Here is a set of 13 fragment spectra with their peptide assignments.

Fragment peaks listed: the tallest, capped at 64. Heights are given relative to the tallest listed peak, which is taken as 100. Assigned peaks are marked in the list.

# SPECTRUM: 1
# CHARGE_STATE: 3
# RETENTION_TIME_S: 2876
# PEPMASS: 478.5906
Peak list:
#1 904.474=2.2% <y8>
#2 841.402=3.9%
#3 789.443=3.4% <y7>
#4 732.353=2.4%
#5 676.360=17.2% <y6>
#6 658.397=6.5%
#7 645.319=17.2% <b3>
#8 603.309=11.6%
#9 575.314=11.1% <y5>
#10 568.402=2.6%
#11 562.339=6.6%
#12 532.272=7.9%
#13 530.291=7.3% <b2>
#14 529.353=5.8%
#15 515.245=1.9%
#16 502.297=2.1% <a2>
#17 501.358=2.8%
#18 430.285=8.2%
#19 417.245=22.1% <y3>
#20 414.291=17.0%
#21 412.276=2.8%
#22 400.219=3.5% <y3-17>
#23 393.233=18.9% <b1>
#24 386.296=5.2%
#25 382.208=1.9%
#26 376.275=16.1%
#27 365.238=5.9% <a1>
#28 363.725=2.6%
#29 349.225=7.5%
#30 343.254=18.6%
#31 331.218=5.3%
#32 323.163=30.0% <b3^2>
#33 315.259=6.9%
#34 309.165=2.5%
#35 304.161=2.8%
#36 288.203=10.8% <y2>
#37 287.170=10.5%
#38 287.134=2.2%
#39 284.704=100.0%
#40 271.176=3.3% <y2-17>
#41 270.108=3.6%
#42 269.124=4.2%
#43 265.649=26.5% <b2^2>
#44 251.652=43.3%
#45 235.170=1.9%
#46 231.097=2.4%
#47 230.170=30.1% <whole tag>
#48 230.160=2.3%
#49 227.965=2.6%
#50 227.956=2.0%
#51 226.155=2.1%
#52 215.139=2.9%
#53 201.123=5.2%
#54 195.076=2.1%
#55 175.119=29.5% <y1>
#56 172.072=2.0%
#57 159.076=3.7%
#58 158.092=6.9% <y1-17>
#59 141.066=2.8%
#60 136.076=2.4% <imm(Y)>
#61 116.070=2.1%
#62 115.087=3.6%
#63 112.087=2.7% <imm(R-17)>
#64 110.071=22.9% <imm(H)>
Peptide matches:
1) [TMT6plex]-YHDLTGTELR, probability 99%
Error: -0.9 ppm
Matched intensity: 44%
Bonds covered: 8 of 9
Stretches of unproven order: G6-T7

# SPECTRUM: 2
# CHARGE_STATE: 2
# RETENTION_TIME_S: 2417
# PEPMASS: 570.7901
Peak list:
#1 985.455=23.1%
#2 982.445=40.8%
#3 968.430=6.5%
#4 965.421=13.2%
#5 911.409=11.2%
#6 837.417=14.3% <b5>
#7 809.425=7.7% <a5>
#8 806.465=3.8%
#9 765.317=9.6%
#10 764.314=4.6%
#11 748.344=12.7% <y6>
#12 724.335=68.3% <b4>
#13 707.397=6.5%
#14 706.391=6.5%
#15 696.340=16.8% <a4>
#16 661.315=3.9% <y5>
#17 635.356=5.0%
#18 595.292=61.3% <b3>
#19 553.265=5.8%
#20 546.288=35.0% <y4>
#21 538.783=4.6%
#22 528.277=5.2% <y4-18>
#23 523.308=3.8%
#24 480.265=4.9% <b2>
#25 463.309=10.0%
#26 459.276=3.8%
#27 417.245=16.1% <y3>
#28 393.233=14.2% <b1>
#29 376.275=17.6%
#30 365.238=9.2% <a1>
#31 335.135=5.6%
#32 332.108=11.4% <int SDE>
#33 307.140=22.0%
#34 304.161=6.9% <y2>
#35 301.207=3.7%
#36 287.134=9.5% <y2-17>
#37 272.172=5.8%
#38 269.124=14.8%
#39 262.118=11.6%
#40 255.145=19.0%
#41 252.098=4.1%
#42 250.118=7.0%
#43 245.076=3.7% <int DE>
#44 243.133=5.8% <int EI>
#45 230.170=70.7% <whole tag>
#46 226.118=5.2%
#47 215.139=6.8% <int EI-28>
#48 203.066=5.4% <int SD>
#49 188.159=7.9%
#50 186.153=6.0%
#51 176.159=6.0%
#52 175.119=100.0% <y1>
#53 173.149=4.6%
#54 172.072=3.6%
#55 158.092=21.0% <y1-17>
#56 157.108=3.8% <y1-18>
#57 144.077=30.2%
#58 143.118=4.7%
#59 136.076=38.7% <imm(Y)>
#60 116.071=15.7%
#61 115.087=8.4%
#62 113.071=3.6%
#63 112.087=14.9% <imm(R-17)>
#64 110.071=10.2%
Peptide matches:
1) [TMT6plex]-YSDEIER, probability 99%
Error: -0.4 ppm
Matched intensity: 60%
Bonds covered: 6 of 6
Stretches of unproven order: none

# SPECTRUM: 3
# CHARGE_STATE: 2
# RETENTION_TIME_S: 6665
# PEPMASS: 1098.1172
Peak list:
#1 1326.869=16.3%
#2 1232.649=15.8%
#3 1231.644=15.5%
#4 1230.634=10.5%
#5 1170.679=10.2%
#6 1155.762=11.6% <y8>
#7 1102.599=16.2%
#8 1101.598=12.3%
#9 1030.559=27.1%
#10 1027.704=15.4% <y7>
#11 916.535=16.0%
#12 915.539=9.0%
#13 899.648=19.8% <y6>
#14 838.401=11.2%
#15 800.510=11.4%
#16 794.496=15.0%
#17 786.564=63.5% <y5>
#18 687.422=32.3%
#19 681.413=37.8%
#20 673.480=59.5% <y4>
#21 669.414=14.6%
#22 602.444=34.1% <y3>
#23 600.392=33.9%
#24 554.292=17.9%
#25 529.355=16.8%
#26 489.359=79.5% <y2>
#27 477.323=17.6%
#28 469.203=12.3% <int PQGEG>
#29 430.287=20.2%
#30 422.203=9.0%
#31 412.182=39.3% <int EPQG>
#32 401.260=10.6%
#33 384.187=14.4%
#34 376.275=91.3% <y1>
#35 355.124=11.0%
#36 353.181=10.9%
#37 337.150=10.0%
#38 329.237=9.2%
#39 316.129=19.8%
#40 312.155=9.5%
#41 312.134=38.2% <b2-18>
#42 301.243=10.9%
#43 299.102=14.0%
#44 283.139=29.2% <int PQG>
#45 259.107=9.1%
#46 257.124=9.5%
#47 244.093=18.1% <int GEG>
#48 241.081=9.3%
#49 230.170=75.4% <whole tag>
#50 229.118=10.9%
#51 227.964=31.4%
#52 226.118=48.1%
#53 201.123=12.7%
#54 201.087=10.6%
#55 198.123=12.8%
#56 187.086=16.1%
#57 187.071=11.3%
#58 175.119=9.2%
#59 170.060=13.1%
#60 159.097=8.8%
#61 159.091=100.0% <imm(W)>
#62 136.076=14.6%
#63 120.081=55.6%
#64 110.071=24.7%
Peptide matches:
1) [Acetyl]-TWEPQGEGLQQIIAILK[TMT6plex], probability 99%
Error: -0.1 ppm
Matched intensity: 46%
Bonds covered: 8 of 16
Stretches of unproven order: T1-L9

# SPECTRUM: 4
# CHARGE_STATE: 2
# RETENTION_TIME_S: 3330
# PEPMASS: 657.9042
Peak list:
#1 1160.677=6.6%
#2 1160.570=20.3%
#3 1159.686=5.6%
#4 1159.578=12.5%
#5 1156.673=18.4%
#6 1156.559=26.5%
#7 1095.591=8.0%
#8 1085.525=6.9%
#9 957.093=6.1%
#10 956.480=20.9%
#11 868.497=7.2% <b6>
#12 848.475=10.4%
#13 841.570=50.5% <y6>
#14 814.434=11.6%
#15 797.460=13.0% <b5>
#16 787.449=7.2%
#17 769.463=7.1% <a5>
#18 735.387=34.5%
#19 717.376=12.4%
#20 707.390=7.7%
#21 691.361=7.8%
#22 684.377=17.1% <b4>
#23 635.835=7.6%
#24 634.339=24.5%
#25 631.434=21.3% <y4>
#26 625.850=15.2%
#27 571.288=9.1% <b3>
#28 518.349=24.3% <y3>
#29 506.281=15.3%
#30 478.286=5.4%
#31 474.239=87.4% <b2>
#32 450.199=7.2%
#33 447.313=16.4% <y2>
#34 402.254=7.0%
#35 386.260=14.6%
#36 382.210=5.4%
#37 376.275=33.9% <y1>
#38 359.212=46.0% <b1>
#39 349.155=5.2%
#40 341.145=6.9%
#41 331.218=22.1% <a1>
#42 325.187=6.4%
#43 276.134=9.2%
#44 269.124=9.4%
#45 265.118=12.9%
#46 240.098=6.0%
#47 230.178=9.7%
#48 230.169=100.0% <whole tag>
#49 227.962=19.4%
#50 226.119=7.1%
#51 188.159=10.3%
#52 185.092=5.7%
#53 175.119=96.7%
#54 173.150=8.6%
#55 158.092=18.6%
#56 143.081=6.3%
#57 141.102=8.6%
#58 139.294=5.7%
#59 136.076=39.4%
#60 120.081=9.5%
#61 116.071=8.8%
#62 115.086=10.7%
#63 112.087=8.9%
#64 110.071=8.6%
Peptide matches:
1) [TMT6plex]-EDPILAAK[TMT6plex], probability 99%
Error: -1.7 ppm
Matched intensity: 41%
Bonds covered: 7 of 7
Stretches of unproven order: none

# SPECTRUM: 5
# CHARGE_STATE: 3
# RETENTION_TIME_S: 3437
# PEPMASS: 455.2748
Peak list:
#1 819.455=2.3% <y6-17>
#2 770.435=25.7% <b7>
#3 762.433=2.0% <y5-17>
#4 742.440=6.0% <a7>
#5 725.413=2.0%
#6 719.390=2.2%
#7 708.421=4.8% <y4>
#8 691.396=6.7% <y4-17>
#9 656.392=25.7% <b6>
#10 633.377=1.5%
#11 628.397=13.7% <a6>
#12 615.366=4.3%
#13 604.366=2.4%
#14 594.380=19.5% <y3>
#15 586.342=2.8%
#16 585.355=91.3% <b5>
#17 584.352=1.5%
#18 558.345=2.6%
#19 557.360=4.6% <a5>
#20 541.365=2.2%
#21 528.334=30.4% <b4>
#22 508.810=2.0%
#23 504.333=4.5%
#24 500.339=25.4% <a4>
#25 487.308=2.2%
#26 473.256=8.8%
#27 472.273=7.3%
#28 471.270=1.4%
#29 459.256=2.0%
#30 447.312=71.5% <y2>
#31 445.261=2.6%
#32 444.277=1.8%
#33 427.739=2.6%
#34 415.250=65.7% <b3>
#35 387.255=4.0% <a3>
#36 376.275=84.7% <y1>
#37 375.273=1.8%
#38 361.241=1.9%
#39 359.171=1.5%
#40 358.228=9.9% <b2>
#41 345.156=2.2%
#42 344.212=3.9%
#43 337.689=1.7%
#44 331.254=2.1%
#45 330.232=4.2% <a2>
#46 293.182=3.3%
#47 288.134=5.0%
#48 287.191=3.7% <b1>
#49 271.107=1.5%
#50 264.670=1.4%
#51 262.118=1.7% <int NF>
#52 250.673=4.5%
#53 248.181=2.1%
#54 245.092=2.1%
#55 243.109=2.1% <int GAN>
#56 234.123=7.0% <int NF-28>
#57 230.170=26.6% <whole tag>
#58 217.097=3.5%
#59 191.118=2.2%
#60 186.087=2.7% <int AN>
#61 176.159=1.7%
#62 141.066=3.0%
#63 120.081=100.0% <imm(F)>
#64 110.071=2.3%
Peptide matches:
1) [TMT6plex]-GAGIGANFAK[TMT6plex], probability 99%
Error: +0.0 ppm
Matched intensity: 86%
Bonds covered: 9 of 9
Stretches of unproven order: none

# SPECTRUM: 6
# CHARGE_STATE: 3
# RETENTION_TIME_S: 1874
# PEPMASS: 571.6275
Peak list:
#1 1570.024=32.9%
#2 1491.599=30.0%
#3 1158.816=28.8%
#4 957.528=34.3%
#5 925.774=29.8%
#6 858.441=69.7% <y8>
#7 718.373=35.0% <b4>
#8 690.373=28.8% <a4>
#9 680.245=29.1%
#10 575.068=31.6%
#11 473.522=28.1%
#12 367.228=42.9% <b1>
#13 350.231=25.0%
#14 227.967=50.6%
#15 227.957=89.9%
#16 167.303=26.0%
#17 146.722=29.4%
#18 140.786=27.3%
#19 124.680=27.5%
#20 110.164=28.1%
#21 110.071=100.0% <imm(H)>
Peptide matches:
1) [TMT6plex]-HYSTHGQAVEQAR, probability 90%
Error: +0.8 ppm
Matched intensity: 34%
Bonds covered: 3 of 12
Stretches of unproven order: Y2-T4, G6-R13

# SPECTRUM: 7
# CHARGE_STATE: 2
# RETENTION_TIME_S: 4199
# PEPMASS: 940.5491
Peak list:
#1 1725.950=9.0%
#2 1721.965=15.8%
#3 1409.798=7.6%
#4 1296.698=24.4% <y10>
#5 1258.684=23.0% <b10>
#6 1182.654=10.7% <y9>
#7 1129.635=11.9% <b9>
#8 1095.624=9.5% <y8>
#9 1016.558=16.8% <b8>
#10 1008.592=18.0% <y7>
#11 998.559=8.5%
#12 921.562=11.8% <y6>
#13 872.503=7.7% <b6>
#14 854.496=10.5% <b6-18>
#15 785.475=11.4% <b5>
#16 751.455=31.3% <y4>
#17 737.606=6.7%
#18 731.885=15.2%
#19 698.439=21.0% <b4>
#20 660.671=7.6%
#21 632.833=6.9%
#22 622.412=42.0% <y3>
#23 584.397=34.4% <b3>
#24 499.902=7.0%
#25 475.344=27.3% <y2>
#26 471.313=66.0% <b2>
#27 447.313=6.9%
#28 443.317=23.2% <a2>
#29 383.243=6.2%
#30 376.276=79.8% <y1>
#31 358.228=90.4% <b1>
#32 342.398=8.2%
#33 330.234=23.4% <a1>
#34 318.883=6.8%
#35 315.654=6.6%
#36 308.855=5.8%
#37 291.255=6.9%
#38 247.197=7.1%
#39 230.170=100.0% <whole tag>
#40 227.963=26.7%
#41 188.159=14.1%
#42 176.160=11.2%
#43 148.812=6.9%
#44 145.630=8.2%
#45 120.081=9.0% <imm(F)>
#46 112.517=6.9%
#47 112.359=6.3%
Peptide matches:
1) [TMT6plex]-QIINSSSGIEFVK[TMT6plex], probability 99%
Error: +0.8 ppm
Matched intensity: 76%
Bonds covered: 12 of 12
Stretches of unproven order: none

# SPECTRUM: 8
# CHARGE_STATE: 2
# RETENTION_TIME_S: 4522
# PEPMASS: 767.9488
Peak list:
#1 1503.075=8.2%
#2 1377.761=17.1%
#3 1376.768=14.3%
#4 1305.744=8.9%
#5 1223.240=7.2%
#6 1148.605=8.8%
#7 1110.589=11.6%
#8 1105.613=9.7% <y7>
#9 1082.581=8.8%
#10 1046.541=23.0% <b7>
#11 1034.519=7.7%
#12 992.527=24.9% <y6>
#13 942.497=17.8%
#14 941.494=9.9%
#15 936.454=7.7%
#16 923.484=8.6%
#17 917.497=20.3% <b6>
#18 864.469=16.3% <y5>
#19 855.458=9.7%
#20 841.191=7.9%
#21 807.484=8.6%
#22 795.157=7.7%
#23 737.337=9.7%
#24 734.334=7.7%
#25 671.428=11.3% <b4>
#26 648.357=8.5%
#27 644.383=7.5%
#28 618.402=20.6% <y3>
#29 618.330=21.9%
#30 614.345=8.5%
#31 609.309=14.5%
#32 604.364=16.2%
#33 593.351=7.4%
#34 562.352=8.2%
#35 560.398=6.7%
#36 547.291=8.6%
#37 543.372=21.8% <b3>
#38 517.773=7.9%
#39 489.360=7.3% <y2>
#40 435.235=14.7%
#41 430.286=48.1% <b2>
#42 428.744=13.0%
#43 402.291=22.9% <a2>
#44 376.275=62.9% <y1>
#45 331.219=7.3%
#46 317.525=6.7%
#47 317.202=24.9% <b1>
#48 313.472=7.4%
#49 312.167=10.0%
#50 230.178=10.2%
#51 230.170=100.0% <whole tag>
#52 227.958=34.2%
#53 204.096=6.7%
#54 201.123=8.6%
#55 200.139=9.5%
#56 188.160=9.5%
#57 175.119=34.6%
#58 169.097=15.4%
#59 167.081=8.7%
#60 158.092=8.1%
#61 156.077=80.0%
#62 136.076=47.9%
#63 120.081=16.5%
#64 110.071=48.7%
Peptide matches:
1) [TMT6plex]-SLLQMDELK[TMT6plex], probability 99%
Error: -0.8 ppm
Matched intensity: 37%
Bonds covered: 7 of 8
Stretches of unproven order: M5-D6

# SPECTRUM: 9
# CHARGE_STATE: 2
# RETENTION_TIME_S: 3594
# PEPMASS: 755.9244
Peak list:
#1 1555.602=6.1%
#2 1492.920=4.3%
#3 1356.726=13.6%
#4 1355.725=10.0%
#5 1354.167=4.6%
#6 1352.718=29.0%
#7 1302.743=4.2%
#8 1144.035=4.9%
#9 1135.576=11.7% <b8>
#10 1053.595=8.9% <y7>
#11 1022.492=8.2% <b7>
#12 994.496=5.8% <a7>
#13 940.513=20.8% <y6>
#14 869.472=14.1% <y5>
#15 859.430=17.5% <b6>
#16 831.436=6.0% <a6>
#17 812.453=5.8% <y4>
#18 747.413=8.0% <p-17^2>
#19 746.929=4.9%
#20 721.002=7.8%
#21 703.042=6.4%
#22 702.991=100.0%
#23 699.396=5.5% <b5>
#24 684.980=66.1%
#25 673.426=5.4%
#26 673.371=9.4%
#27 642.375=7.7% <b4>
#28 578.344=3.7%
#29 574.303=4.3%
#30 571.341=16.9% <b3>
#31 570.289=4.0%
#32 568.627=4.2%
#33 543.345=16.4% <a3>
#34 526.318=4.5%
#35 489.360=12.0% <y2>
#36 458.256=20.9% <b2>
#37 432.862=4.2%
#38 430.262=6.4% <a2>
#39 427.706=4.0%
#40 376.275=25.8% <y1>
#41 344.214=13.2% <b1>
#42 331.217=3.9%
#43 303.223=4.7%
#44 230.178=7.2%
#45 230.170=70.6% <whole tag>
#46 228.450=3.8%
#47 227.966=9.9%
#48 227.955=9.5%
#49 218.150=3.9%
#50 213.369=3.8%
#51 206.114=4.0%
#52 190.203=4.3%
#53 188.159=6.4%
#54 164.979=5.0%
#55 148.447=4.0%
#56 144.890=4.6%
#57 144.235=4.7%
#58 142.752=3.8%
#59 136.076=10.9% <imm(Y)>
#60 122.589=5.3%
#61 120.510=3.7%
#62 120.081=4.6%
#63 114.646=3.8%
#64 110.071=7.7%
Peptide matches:
1) [TMT6plex]-NNLAGC[Carbamidomethyl]YLK[TMT6plex], probability 99%
Error: -2.4 ppm
Matched intensity: 43%
Bonds covered: 8 of 8
Stretches of unproven order: none

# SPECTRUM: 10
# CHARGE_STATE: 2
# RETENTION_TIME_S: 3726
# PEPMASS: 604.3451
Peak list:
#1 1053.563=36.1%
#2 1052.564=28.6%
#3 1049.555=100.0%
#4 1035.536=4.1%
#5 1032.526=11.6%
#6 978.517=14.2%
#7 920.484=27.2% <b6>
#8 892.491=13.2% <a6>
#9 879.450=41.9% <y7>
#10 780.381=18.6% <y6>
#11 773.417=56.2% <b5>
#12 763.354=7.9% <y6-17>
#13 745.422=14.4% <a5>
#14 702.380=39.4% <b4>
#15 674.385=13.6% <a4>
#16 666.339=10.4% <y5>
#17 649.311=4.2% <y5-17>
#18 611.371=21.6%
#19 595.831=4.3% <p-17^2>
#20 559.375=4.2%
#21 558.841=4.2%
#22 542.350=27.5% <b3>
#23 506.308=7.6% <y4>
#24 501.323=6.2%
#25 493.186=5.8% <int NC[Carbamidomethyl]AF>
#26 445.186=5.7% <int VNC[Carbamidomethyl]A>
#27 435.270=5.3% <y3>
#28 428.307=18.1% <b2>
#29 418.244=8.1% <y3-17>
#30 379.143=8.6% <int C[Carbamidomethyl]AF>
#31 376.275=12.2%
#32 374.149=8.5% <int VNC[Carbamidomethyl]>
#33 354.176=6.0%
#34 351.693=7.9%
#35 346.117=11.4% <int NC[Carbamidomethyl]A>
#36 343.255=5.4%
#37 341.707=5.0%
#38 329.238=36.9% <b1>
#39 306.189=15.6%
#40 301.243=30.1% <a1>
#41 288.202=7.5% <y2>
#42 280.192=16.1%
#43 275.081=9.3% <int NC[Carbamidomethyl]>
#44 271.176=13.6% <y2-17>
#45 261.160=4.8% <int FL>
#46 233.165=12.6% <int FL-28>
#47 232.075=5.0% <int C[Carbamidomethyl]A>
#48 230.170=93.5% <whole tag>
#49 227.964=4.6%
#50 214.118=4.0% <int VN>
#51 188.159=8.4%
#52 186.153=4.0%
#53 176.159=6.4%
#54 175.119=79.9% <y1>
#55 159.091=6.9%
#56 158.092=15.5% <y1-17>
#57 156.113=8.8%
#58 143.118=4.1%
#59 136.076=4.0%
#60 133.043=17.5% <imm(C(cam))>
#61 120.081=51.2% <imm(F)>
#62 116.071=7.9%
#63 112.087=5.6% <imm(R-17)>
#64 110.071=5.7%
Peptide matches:
1) [TMT6plex]-VVNC[Carbamidomethyl]AFLR, probability 99%
Error: +0.9 ppm
Matched intensity: 67%
Bonds covered: 7 of 7
Stretches of unproven order: none

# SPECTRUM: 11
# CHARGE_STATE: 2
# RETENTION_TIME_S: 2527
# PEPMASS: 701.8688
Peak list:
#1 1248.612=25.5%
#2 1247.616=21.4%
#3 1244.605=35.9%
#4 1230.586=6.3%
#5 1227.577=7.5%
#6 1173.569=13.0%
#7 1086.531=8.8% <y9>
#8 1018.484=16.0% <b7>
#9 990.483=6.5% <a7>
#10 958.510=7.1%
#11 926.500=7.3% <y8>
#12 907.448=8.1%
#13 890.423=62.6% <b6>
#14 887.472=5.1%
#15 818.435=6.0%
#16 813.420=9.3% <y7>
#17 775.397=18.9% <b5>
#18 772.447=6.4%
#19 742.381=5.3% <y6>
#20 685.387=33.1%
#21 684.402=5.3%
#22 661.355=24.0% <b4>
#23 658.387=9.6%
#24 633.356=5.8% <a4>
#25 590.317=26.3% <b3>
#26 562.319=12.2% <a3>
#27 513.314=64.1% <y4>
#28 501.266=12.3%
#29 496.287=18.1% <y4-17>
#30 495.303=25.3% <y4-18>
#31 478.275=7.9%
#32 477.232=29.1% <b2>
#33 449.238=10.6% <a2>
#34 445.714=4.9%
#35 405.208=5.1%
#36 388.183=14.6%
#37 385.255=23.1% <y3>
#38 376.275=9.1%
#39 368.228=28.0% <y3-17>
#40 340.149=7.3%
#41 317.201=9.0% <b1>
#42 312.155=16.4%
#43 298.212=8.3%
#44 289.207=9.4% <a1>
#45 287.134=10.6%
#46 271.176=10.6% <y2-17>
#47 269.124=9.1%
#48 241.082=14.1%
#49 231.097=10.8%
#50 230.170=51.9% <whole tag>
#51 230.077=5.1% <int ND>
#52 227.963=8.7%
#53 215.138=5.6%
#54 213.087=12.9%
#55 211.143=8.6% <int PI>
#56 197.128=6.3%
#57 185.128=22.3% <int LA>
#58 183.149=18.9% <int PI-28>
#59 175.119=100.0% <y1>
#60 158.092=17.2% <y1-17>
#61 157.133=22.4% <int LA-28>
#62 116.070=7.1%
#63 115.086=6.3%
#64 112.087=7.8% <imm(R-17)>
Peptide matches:
1) [TMT6plex]-SC[Carbamidomethyl]LANDQPIR, probability 99%
Error: -0.5 ppm
Matched intensity: 65%
Bonds covered: 8 of 9
Stretches of unproven order: P8-I9

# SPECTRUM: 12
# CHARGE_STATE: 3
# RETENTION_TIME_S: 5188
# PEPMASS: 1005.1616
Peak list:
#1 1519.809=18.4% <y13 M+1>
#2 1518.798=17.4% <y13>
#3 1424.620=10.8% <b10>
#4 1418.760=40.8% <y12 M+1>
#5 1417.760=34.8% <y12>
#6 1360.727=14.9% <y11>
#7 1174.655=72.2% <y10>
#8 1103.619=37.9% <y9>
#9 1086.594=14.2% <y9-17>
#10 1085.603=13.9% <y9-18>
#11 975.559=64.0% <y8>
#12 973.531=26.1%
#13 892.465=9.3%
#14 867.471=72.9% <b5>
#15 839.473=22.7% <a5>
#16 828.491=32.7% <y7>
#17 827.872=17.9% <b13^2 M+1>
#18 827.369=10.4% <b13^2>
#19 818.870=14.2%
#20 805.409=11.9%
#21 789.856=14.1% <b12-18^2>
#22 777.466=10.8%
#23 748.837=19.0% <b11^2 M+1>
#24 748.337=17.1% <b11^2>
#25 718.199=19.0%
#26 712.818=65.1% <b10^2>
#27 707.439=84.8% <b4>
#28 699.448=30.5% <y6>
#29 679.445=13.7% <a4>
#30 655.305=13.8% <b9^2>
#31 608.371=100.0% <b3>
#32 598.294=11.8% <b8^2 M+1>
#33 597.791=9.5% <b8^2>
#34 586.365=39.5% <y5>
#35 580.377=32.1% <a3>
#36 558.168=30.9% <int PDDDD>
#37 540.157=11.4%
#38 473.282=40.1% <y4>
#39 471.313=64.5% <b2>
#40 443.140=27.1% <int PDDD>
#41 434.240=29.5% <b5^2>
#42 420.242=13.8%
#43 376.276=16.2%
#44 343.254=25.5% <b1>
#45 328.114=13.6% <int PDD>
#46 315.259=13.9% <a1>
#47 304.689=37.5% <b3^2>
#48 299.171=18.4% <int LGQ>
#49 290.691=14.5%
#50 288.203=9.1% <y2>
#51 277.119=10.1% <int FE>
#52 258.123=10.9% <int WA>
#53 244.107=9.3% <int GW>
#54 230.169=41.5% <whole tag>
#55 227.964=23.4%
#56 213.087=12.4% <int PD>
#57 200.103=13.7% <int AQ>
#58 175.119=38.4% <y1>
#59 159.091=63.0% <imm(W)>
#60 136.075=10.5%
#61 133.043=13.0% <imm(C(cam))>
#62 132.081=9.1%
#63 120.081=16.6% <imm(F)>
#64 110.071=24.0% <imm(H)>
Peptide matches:
1) [TMT6plex]-IQHVC[Carbamidomethyl]PDDDDATGWAQFEILGQIR, probability 99%
Error: +0.9 ppm
Matched intensity: 89%
Bonds covered: 20 of 23
Stretches of unproven order: P6-D8, G21-Q22

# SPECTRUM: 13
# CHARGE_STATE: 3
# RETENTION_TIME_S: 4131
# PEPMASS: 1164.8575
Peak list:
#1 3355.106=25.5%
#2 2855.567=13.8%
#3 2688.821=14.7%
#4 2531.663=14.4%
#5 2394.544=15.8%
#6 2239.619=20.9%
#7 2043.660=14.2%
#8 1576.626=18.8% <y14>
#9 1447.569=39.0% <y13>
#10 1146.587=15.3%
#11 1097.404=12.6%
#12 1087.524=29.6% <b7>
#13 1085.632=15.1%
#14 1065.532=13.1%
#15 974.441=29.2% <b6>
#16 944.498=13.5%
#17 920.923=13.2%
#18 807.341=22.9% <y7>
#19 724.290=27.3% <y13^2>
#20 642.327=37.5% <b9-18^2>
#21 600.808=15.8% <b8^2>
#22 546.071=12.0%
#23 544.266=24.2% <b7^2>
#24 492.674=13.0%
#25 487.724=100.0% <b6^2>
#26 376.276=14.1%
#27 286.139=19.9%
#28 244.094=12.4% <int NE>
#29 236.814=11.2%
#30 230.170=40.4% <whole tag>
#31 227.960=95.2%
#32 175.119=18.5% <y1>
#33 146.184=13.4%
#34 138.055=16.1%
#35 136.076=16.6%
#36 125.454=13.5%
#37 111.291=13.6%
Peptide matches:
1) [TMT6plex]-DHTEFDLLTVNESSVEPPTDDDSSC[Carbamidomethyl]NSPR, probability 90%
Error: +0.9 ppm
Matched intensity: 49%
Bonds covered: 7 of 28
Stretches of unproven order: D1-D6, T9-V15, P17-D22, S23-P28

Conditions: Sampled organism(s): Drosophila melanogaster. Sample conditions: material: embryos; time: 18-24 h after egg laying; extract: anti-HA immunoprecipitation; mixed conditions: BRWD3-HA IP and Oregon-R control IP, 3 replicates each. The sample was digested using trypsin. Data were collected with HCD fragmentation on Orbitrap Fusion.